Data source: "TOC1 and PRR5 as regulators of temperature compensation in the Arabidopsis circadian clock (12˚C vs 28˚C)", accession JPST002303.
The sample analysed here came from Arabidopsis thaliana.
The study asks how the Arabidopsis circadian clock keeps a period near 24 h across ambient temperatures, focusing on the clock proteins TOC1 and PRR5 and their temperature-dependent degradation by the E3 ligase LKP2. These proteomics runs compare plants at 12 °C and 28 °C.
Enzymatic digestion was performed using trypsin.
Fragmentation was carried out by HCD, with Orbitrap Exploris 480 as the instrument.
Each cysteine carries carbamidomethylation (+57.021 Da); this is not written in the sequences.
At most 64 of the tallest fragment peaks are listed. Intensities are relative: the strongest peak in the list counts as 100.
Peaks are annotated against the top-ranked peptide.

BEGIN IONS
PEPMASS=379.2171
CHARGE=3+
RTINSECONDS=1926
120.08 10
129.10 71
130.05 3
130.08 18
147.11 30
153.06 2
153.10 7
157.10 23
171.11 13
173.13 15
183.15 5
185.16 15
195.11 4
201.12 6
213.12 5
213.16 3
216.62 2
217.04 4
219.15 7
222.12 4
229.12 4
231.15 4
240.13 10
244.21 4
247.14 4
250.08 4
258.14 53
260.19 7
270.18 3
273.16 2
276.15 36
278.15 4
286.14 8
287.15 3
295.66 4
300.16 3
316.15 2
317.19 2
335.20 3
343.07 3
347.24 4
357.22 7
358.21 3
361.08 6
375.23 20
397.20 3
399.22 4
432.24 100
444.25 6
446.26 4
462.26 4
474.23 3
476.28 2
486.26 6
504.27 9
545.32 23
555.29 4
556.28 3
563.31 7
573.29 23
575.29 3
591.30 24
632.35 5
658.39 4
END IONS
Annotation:
  147.11 y1
  276.15 y2
  432.24 y4
  216.62 y4 2+
  545.32 y5
  273.16 y5 2+
  632.35 y6
  504.27 b4
  591.30 b5
  129.10 y1-H2O
  130.08 y1-NH3
  258.14 y2-H2O
  357.22 b3-H2O
  486.26 b4-H2O
  573.29 b5-H2O
  287.15 b5-H2O 2+
  347.24 a3
  476.28 a4
  563.31 a5
  157.10 int. GV
  171.11 int. LG
  173.13 int. SL-CO
  201.12 int. SL
  219.15 int. FV-CO
  229.12 int. VE
  247.14 int. FV
  270.18 int. LGV
  286.14 int. GVE
  399.22 int. LGVE
  120.08 immonium F
Sequences that fit:
- KFVESLGVEK | 99%
Elemental formula: C52H86N12O16
Matched intensity: 76%
Cleavages seen: 5 of 9
Order not shown by the fragments: K1-E4, G7-V8